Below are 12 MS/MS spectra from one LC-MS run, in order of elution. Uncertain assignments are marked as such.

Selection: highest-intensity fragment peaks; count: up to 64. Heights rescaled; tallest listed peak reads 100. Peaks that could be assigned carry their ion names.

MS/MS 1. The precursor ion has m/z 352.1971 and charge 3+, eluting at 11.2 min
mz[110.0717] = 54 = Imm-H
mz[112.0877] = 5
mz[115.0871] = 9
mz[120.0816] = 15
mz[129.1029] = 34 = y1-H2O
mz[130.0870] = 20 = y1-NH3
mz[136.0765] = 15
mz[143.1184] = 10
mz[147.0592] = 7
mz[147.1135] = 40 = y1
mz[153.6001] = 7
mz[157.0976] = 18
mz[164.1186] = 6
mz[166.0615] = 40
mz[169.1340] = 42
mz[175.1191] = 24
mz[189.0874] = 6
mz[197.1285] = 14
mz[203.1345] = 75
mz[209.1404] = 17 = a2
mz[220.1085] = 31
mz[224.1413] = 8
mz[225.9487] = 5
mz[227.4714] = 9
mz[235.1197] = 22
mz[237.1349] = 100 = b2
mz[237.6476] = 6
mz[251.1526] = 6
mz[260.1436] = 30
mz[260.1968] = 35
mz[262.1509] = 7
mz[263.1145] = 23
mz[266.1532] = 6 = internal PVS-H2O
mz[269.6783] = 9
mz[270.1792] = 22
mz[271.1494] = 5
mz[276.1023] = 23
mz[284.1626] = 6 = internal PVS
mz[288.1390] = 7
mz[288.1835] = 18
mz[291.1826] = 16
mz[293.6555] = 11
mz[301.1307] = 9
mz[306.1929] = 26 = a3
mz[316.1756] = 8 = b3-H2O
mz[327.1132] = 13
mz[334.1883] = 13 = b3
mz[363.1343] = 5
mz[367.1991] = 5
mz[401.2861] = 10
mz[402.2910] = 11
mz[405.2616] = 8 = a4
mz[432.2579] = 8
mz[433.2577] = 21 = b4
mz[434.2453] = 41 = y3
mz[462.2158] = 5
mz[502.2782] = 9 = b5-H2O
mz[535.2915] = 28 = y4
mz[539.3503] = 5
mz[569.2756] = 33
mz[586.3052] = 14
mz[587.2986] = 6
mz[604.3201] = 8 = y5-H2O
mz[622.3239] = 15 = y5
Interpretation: VHPVSTM[+57.0215]VK
ID confidence: 75%

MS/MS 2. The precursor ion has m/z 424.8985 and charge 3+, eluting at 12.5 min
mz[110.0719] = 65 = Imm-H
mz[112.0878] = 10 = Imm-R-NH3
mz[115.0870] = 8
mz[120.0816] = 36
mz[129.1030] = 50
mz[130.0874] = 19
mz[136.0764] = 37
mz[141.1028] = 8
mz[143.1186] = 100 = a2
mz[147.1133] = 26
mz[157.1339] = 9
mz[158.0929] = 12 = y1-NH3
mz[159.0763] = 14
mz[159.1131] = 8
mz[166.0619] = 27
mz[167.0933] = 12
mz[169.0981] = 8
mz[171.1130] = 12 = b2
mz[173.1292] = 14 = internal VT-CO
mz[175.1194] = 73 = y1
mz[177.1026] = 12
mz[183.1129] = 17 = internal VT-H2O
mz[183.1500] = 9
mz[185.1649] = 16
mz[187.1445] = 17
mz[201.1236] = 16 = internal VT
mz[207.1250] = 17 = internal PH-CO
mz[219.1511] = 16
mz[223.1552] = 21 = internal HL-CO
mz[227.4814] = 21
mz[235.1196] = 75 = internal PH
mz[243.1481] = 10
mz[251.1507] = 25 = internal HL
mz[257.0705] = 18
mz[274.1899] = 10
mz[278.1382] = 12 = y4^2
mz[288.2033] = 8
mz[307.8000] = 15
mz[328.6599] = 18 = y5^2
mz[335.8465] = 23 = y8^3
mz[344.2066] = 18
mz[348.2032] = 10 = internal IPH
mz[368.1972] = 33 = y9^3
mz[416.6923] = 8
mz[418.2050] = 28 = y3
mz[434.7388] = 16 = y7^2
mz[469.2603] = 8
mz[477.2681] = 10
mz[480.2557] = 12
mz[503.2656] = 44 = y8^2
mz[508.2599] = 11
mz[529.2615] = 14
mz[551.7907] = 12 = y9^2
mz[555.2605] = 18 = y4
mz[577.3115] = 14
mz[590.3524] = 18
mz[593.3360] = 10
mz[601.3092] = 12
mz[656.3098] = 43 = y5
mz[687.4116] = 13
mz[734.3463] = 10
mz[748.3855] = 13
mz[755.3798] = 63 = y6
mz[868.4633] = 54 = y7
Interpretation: GIPHLVTHD[+57.0215]AR
ID confidence: 70%

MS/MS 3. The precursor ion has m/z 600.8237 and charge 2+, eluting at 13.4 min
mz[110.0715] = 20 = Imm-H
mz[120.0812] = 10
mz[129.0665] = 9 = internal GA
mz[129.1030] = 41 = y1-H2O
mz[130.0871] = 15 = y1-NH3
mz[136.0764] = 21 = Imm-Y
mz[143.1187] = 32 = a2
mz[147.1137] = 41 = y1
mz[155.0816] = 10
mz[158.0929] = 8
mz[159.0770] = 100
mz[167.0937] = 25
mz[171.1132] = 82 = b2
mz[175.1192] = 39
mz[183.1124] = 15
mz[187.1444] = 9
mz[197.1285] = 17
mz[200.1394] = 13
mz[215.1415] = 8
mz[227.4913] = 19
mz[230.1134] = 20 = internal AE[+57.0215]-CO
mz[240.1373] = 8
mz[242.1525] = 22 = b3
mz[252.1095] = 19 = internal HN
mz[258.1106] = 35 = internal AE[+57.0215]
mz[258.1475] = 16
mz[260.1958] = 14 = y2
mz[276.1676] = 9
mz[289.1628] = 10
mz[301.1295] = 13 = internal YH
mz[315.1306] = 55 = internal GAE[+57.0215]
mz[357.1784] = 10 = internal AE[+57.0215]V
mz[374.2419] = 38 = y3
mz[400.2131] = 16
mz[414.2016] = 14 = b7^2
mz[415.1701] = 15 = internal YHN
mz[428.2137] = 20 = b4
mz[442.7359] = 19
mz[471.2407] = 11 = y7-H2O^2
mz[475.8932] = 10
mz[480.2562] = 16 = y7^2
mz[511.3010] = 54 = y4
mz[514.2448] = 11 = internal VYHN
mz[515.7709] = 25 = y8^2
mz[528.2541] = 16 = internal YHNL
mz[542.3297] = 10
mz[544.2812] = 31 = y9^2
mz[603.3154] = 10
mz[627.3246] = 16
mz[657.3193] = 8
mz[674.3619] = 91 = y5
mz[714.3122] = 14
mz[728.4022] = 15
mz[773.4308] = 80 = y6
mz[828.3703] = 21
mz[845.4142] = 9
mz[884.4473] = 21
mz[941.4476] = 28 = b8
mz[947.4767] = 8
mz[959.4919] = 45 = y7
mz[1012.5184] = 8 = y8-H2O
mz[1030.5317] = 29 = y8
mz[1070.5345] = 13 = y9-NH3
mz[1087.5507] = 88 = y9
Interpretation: IGAE[+57.0215]VYHNLK
ID confidence: 90%
Mass error: +2.5 ppm | Share of listed intensity explained: 69% | Backbone bonds with an ion: 9 of 9 | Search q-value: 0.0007 | Species: Homo sapiens

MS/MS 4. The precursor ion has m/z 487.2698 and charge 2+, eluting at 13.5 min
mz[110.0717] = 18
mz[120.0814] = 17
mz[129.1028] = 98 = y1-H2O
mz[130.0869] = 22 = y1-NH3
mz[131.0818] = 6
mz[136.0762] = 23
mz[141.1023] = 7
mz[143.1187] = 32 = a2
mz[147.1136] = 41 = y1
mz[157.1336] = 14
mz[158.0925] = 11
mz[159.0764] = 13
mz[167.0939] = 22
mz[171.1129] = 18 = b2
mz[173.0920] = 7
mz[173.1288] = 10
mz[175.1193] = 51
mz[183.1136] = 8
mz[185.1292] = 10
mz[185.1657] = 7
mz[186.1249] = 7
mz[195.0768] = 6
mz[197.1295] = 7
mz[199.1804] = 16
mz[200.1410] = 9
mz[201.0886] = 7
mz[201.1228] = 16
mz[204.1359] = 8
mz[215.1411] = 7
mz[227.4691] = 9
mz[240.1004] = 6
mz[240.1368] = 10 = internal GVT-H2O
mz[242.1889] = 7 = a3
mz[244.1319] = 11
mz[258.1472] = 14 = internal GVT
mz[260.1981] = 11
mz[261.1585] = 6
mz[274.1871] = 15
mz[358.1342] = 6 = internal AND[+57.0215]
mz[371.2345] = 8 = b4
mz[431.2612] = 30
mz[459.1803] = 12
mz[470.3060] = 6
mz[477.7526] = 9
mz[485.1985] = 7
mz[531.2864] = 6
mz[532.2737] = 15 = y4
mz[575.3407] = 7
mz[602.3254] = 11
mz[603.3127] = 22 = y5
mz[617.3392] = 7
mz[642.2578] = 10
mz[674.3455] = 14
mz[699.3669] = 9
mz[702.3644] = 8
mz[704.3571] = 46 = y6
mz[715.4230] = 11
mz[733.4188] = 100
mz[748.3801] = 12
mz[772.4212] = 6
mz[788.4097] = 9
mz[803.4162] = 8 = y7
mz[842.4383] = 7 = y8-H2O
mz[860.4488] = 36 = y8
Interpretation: LGVTAND[+57.0215]VK
ID confidence: 70%

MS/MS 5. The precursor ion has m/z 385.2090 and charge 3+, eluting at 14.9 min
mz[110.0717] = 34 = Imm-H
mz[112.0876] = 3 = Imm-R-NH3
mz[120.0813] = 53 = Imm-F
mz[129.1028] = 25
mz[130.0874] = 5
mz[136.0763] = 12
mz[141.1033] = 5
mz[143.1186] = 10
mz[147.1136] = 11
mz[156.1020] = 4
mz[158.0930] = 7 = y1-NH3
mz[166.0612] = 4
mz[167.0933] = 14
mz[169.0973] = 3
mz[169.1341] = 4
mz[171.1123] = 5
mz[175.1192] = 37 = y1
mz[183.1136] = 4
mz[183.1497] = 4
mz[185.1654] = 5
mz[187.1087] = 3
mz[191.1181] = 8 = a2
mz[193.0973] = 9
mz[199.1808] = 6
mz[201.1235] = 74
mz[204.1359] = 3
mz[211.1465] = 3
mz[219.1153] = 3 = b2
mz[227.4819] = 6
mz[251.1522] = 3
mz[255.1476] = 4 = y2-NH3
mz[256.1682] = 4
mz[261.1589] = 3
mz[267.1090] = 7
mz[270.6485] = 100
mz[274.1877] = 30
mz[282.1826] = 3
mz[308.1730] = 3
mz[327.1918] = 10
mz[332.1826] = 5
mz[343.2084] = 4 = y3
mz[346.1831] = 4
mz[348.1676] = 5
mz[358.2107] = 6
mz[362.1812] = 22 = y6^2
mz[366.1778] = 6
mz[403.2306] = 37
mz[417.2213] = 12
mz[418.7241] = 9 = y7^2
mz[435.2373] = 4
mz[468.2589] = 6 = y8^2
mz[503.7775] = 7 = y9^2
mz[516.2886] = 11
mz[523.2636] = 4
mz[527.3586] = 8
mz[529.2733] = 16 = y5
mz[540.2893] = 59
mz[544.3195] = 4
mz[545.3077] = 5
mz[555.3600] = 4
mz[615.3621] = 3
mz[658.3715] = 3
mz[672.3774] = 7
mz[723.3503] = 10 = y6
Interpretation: FAVLH[+57.0215]GEAPR
ID confidence: 65%
Alternatives: FAVLHGE[+57.0215]APR (prob. 10%)
The fragments leave the site open.

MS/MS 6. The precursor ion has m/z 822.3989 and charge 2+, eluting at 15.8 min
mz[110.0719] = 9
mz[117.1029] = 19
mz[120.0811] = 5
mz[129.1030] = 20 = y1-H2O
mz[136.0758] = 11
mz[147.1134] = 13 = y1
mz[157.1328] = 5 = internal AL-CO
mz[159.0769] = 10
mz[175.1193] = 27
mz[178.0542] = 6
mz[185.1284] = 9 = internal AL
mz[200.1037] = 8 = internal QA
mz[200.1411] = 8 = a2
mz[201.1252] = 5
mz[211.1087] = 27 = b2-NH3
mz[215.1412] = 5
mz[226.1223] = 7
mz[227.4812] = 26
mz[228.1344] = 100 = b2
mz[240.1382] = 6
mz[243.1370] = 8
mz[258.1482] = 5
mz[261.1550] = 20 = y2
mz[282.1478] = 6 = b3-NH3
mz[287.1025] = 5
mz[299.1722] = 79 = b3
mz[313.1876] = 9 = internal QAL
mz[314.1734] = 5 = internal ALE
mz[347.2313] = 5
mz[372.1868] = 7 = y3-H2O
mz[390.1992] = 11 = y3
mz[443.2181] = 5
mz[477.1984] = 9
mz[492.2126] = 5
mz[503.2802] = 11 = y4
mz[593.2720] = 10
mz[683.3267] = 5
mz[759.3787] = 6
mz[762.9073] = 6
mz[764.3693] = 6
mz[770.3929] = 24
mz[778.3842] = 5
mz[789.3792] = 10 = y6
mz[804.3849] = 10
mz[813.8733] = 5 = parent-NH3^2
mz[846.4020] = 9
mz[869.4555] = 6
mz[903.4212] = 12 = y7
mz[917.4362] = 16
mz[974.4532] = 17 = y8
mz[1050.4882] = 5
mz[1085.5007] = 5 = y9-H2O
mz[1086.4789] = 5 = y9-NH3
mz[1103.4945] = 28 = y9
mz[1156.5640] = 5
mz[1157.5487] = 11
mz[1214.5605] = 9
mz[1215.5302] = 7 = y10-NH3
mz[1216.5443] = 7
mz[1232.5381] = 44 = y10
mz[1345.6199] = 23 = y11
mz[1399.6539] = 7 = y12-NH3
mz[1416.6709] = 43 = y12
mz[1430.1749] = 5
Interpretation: VQALEEANND[+57.0215]LENK
ID confidence: 70%

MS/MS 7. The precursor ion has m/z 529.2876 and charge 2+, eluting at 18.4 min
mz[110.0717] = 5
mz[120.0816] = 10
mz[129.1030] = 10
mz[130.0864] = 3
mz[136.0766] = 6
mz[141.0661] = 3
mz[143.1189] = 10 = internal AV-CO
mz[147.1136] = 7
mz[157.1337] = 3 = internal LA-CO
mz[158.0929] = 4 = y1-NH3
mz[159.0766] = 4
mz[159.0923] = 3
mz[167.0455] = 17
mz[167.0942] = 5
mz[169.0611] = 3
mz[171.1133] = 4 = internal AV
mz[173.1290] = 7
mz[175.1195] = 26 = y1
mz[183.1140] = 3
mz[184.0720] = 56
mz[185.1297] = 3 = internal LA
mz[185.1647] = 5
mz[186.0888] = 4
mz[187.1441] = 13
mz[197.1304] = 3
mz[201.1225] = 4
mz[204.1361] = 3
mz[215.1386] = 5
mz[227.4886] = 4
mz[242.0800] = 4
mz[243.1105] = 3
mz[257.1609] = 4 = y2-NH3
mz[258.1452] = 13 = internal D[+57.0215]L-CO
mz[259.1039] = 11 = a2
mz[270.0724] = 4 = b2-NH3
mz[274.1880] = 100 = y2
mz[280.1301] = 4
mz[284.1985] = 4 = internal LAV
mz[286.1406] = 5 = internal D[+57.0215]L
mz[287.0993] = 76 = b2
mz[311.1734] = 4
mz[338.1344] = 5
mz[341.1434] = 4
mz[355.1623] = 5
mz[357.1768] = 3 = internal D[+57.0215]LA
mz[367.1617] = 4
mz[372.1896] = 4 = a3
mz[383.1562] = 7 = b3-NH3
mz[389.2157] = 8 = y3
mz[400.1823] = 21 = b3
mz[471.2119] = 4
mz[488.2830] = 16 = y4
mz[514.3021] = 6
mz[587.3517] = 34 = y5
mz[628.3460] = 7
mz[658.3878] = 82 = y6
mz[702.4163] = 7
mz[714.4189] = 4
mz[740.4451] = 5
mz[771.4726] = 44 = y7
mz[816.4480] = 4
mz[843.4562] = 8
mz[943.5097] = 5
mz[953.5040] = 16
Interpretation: ND[+57.0215]LAVVDVR
ID confidence: 60%
Alternatives: [+57.0215]-NDLAVVDVR (prob. 15%)
The fragments leave the site open.

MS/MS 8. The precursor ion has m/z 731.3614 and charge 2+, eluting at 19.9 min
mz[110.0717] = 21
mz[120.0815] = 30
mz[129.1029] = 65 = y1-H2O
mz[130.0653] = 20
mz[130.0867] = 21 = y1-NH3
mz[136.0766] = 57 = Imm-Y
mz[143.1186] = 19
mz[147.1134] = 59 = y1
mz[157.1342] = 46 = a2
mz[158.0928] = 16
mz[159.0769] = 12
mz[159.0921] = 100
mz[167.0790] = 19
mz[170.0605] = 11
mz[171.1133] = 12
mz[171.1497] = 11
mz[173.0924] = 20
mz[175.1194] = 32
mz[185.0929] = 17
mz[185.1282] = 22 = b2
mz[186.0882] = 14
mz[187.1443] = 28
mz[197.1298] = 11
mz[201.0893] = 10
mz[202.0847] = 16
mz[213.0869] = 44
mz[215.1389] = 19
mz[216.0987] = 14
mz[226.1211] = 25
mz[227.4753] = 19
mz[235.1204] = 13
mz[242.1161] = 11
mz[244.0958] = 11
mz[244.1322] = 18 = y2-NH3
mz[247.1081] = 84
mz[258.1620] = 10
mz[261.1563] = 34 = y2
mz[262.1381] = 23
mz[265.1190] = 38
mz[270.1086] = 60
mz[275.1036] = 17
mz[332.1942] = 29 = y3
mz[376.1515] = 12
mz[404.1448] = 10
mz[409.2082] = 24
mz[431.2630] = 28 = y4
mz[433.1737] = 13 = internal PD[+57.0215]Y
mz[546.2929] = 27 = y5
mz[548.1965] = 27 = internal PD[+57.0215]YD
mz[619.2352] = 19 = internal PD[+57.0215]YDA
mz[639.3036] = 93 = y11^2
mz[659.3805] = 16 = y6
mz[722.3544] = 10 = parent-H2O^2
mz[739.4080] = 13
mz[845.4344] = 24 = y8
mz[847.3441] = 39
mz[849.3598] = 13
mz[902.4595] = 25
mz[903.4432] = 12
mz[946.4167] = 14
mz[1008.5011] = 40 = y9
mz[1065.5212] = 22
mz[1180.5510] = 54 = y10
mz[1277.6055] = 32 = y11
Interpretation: LAPD[+57.0215]YDALDVANK
ID confidence: 40%
Alternatives: LAPDYD[+57.0215]ALDVANK (prob. 30%)
The fragments leave the site open.

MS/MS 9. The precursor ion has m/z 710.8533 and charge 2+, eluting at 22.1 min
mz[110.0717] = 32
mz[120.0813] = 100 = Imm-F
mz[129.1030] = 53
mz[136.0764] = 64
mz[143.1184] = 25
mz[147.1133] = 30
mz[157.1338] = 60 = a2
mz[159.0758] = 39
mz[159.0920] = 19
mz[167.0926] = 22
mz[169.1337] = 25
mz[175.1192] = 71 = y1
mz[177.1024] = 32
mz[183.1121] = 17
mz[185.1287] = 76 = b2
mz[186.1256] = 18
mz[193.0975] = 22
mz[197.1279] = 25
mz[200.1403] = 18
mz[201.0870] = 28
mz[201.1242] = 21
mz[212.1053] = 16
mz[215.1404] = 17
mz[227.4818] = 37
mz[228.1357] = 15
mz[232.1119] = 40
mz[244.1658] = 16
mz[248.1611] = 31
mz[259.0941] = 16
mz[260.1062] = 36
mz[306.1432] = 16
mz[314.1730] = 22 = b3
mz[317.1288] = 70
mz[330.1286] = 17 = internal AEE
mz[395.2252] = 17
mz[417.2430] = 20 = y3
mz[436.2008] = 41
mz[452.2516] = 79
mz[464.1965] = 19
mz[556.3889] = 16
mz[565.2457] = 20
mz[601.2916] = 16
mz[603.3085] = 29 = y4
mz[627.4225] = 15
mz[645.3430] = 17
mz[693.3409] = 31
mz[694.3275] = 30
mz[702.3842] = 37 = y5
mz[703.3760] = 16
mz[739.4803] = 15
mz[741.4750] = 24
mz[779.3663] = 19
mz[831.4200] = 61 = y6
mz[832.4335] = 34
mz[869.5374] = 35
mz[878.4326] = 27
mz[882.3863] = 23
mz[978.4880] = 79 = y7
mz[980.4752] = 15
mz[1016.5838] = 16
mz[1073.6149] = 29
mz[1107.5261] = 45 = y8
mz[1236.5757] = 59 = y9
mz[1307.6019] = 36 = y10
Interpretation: IAEEFEVE[+57.0215]LER
ID confidence: 70%

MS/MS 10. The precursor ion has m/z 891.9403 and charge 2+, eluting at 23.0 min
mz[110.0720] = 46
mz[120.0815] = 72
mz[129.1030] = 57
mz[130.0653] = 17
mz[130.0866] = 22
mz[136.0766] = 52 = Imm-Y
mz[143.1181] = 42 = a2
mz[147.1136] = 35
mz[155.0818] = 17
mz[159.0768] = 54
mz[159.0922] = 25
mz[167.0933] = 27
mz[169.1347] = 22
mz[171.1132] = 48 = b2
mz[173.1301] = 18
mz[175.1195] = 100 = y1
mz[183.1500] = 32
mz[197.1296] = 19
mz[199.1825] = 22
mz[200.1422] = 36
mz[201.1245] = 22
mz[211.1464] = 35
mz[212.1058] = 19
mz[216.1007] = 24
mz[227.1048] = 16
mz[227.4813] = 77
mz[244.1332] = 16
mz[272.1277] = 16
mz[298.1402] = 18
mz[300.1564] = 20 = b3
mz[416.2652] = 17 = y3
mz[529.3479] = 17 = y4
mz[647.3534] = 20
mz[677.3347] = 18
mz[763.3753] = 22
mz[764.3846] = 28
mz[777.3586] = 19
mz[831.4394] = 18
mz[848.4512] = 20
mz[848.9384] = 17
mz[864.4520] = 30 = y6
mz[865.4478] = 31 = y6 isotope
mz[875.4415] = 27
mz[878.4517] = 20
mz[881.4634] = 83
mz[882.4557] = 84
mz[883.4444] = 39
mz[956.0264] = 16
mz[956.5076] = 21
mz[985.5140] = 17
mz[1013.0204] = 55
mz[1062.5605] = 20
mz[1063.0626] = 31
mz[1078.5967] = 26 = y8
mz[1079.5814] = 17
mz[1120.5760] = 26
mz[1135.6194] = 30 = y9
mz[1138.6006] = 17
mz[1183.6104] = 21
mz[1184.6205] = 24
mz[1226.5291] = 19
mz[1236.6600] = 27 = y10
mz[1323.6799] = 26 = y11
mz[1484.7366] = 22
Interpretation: VAEC[+57.0215]STGTLD[+57.0215]YILQR
ID confidence: 75%

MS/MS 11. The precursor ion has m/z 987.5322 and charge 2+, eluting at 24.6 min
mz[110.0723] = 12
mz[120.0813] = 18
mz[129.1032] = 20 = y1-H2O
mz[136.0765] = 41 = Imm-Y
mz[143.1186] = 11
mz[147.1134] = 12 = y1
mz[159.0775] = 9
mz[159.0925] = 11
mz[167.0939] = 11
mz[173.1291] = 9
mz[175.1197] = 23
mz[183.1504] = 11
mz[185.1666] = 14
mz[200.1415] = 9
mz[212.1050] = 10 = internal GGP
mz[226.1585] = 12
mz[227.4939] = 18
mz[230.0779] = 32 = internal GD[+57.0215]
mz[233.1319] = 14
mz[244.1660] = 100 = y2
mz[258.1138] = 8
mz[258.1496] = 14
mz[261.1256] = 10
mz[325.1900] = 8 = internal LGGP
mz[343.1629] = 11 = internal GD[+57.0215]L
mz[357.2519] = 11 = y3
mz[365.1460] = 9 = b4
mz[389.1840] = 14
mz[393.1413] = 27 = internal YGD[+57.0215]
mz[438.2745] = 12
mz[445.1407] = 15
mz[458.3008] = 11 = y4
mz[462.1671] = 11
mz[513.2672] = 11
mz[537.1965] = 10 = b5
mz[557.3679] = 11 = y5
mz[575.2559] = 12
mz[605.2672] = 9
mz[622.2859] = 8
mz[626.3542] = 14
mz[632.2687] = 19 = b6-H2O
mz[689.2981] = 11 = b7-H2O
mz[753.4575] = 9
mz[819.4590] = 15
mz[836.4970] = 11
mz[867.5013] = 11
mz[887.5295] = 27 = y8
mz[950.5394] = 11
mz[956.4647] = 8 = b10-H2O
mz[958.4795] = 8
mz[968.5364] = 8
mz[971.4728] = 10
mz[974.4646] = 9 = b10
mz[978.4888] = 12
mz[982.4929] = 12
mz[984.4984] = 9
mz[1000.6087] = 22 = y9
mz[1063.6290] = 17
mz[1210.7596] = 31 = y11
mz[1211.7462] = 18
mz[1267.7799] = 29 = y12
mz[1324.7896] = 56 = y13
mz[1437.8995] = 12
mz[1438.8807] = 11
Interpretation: GSYGD[+57.0215]LGGPIITTQVTIPK
ID confidence: 60%
Alternatives: [+57.0215]-GSYGDLGGPIITTQVTIPK (prob. 10%)
The fragments leave the site open.

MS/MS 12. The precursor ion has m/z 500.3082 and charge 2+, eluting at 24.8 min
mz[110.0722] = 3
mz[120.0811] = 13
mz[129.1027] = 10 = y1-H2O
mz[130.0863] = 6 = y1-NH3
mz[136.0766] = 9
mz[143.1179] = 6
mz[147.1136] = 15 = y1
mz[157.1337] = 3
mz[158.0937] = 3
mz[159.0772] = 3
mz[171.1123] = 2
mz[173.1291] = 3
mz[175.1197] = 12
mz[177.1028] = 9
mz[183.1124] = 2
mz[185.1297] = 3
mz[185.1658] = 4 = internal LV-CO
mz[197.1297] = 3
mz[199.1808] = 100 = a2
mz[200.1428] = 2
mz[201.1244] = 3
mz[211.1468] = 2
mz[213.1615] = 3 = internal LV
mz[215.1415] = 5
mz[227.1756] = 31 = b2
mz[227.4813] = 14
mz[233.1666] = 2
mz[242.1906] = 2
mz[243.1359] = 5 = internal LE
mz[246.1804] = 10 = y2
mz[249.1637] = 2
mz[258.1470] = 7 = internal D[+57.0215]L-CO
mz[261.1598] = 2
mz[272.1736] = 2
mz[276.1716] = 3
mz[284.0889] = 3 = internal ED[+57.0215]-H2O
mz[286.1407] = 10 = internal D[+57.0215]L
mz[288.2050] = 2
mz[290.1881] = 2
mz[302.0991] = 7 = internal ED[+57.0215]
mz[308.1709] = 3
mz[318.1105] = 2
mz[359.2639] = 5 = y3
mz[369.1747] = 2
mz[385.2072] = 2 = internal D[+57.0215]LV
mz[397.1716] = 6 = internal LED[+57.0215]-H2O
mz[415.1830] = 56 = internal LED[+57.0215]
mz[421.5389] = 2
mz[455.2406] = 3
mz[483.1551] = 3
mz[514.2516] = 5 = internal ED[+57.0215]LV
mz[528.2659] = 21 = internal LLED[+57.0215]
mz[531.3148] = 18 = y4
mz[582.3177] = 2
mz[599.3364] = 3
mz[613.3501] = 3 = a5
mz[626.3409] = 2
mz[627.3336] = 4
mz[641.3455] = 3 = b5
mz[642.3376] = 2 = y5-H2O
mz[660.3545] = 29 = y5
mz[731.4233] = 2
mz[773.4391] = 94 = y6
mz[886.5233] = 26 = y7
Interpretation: LLLED[+57.0215]LVK
ID confidence: 75%

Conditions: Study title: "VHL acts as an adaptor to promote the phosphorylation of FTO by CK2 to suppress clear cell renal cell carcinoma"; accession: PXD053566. Sample: Homo sapiens. The study asks how loss of the VHL E3 ligase drives clear cell renal cell carcinoma, and proposes that VHL binds the m6A demethylase FTO and acts as an adaptor for CK2 phosphorylation of FTO. Two proteomics runs are deposited, likely from interaction or phosphorylation analysis of cultured cells. The peptides result from digestion with trypsin. Acquired on Q Exactive HF with HCD.